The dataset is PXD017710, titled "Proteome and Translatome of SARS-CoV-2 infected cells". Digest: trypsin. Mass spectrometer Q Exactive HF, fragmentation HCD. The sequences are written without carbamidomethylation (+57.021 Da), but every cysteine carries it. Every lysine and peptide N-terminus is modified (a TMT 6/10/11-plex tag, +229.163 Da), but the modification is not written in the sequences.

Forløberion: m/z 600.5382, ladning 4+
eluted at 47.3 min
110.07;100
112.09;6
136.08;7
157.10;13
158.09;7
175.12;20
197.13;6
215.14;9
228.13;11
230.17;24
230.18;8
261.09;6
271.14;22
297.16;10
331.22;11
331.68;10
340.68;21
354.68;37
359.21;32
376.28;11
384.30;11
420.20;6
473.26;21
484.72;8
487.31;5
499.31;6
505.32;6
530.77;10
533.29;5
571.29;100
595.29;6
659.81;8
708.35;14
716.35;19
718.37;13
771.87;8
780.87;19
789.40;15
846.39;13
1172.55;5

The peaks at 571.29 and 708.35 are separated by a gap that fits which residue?
Measured gap 137.06 versus residue mass 137.06: a match to histidine (H).

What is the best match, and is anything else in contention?
  EPDHMELEEDRAGQLNMR | 0.99

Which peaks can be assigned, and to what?
110.07: immonium H, 112.09: immonium R-NH3, 158.09: y1-NH3, 175.12: y1, 228.13: internal-LN, 230.17: cleaved tag, 261.09: internal-ME, 331.22: a1, 354.68: b4 2+, 359.21: b1, 420.20: y3, 473.26: y8 2+, 484.72: b6 2+, 530.77: y9 2+, 533.29: y4, 571.29: b3, 595.29: y10 2+, 659.81: y11 2+, 708.35: b4, 716.35: y12 2+, 718.37: y6, 771.87: y13-H2O 2+, 780.87: y13 2+, 789.40: y7, 846.39: y14 2+, 1172.55: y10-NH3

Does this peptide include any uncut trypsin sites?
1 (after R11).